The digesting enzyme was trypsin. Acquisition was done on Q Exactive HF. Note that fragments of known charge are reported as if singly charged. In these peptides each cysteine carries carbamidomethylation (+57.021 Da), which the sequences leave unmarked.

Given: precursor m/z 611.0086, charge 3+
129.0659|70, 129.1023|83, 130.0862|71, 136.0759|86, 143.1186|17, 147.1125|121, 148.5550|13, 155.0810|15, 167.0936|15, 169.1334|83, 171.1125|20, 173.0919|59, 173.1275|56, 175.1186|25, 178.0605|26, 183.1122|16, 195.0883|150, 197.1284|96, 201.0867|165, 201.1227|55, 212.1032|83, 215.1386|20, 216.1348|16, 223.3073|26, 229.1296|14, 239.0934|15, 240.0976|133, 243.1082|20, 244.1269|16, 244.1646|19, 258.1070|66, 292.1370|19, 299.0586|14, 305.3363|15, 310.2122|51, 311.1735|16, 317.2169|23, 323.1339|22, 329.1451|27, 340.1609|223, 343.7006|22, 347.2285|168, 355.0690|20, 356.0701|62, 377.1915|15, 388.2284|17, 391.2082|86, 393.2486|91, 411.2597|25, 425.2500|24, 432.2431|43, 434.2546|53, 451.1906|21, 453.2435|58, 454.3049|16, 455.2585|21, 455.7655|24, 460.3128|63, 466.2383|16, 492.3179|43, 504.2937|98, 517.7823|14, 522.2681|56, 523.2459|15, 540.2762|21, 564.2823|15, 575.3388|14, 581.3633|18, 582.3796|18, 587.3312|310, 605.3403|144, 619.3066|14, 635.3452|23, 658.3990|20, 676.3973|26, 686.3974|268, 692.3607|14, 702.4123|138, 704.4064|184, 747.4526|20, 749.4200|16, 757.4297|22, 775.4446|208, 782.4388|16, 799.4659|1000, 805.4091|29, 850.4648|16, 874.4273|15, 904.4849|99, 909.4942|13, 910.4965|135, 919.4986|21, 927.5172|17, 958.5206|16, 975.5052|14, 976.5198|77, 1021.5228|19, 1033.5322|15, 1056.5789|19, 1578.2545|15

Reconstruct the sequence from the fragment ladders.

The precursor at m/z 611.0086, charge 3+, has a neutral mass of 1830.004 Da.

y series, C-terminal end first, starting from the mass of water plus a proton (19.018):
y1 147.1125: +128.0947 = K
y3 347.2285: +200.1160 = tentatively L/I + S, or T + V, order unknown
y4 460.3128: +113.0843 = L/I
y6 702.4123: +242.0995 = tentatively N + Q, order unknown
y7 799.4659: +97.0536 = P
y8 927.5172: +128.0513 = Q
y9 1056.5789: +129.0617 = E
MH+ exceeds the last y ion by 774.43, corresponding to an unassigned stretch

b series from the N-terminal end, starting value H+ (1.007):
b2 195.0883: +194.0810 = tentatively G + H, order unknown
b3 292.1370: +97.0487 = P
b4 391.2082: +99.0712 = V
b5 504.2937: +113.0855 = L/I
b6 605.3403: +101.0466 = T
b7 704.4064: +99.0661 = V
b8 775.4446: +71.0382 = A
b9 904.4849: +129.0403 = E

From these steps alone: <194.0810>PVLTVAEQP<242.0995>L<200.1160>K. Mass does not tell L from I, so L stands for either.

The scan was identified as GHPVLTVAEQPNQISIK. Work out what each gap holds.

GH weighs 194.080, for the gap of 194.0810.
NQ weighs 242.102, for the gap of 242.0995.
SI weighs 200.116, for the gap of 200.1160.
Its calculated mass is 1830.000 Da, and the precursor gives 1830.004.

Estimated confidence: 0.99
Matched peaks: 147.11 = y1, 347.23 = y3, 460.31 = y4, 702.41 = y6, 799.47 = y7, 927.52 = y8, 1056.58 = y9, 195.09 = b2, 292.14 = b3, 391.21 = b4, 504.29 = b5, 605.34 = b6, 704.41 = b7, 775.44 = b8, 388.23 = b8^2, 904.48 = b9, 129.10 = y1-18, 130.09 = y1-17, 782.44 = y7-17, 910.50 = y8-17, 455.26 = y8-18^2, 587.33 = b6-18, 686.40 = b7-18, 343.70 = b7-18^2, 757.43 = b8-18, 167.09 = a2, 747.45 = a8, 143.12 = internal VA-28, 169.13 = internal PV-28, 171.11 = internal VA, 173.09 = internal AE-28, 173.13 = internal TV-28, 183.11 = internal TV-18, 197.13 = internal PV, 201.09 = internal AE, 201.12 = internal TV, 212.10 = internal PN, 215.14 = internal LT, 240.10 = internal EQ-18, 243.11 = internal NQ, 258.11 = internal EQ, 310.21 = internal PVL, 329.15 = internal AEQ, 340.16 = internal QPN, 411.26 = internal PVLT, 453.24 = internal PNQI, 540.28 = internal PNQIS, 581.36 = internal PVLTVA